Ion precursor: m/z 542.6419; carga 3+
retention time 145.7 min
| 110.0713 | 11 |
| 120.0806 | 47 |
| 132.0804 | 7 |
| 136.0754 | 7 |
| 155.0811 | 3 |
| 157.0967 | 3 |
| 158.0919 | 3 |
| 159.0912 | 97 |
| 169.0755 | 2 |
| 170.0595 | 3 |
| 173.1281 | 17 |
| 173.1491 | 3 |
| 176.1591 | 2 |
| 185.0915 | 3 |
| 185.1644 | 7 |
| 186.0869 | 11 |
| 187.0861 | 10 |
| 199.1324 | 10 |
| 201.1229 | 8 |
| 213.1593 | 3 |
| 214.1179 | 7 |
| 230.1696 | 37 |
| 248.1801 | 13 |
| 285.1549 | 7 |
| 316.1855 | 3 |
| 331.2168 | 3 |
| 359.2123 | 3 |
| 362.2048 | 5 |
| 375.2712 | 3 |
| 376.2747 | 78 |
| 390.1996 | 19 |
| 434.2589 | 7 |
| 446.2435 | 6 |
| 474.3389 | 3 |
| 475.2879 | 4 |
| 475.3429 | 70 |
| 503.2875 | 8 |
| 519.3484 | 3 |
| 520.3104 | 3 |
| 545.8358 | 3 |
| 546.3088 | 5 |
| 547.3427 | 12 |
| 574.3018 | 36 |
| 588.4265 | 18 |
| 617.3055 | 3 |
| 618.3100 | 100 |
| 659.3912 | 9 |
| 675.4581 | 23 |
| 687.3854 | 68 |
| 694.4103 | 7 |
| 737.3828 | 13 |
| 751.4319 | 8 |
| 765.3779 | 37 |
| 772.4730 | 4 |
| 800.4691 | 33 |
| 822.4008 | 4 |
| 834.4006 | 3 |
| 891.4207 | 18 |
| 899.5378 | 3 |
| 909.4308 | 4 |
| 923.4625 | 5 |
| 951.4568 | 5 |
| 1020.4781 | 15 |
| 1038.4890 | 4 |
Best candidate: [+229.1629]-C[+57.0215]LDFWSLVK[+229.1629] 0.99
Mods: a TMT 6/10/11-plex tag on the N-terminus, carbamidomethylation on C1 and a TMT 6/10/11-plex tag on K9
Chemical formula: C71[13C]8H122N14[15N]2O18S
Mass error: -0.9 ppm
Share of listed intensity explained: 63%
Protein: Interferon gamma inducible protein 47 (Ifi47, Q99M59)
Peak identities:
- F immonium, 120.0806
- W immonium, 159.0912
- SL-CO internal, 173.1281
- LV-CO internal, 185.1644
- SL internal, 201.1229
- LV internal, 213.1593
- cleaved tag, 230.1696
- a1, 362.2048
- y1, 376.2747
- b1, 390.1996
- a2, 475.2879
- y2, 475.3429
- b2, 503.2875
- y3, 588.4265
- b3, 618.3100
- y4, 675.4581
- a4, 737.3828
- b4, 765.3779
- a5, 923.4625
- b5, 951.4568
- b6-H2O, 1020.4781
- b6, 1038.4890

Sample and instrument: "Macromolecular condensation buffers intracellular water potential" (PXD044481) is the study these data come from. Sample organism: Mus musculus. Primary mouse lung fibroblasts were adapted for two weeks to different temperatures and medium osmolarities to study proteome and phosphoproteome adaptation to changes in water potential. Ten samples (five conditions in duplicate) were TMT-labelled, pooled and fractionated. The proteins underwent trypsin digestion. Measured on Q Exactive (HCD).